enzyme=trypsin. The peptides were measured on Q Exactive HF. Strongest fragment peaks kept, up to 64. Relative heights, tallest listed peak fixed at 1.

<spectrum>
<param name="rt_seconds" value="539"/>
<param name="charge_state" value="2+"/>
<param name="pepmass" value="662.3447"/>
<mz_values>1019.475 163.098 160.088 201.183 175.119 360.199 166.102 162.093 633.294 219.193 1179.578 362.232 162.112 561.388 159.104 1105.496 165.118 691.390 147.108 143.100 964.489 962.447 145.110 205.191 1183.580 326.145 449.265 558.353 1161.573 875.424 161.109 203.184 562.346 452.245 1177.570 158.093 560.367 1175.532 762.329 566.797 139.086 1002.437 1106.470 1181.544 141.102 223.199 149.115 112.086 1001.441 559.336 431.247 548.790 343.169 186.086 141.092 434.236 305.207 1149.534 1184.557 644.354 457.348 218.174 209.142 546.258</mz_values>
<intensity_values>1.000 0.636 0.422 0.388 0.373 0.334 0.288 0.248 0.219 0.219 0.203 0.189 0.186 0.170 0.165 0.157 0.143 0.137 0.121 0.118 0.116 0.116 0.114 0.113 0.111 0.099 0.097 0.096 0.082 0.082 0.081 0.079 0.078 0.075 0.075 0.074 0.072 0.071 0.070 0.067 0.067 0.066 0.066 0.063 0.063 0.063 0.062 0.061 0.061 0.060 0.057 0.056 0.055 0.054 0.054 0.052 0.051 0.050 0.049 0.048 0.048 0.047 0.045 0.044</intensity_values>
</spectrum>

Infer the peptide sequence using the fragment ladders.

The neutral mass calculated from the precursor m/z 662.3447 and charge 2+ is 1322.675 Da.

We read the y series from the C-terminus, starting from water plus a proton (19.018):
y1 175.119: +156.101 = R
y3 360.199: +185.080 = a gap that could be A + N, or G + Q
y5 546.258: +186.059 = a gap that could be A + D, or E + G
y6 633.294: +87.036 = S
y7 762.329: +129.035 = E
y8 875.424: +113.095 = L/I
y9 962.447: +87.023 = S
The gap from the last y ion to the whole peptide (MH+) is 361.24, which corresponds to G with the terminal +304.21

b ions: N-terminus first, starting mass one proton (1.007):
b1 362.232: +361.225 = G with the terminal +304.21
b2 449.265: +87.033 = S
b3 562.346: +113.081 = L/I
b4 691.390: +129.044 = E
b? 964.489: +273.099 = a gap that could be S + W
Taking water and the last b ion from MH+ leaves 341.18 = an unresolved gap

These singly charged ions give only part of the sequence: [iTRAQ8plex]-GSLES<186.059><185.080>R. L stands for leucine or isoleucine, which have the same mass.

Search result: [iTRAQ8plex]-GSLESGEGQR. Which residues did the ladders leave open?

GE accounts for the 186.059 gap (calc. 186.064).
GQ accounts for the 185.080 gap (calc. 185.080).
Peptide mass: 1322.673 Da (calculated).

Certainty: 99%
Annotation: 112.086 [immonium R-NH3], 158.093 [y1-NH3], 175.119 [y1], 343.169 [y3-NH3], 360.199 [y3], 362.232 [b1], 431.247 [b2-H2O], 449.265 [b2], 546.258 [y5], 562.346 [b3], 633.294 [y6], 691.390 [b4], 762.329 [y7], 875.424 [y8], 962.447 [y9], 964.489 [b7]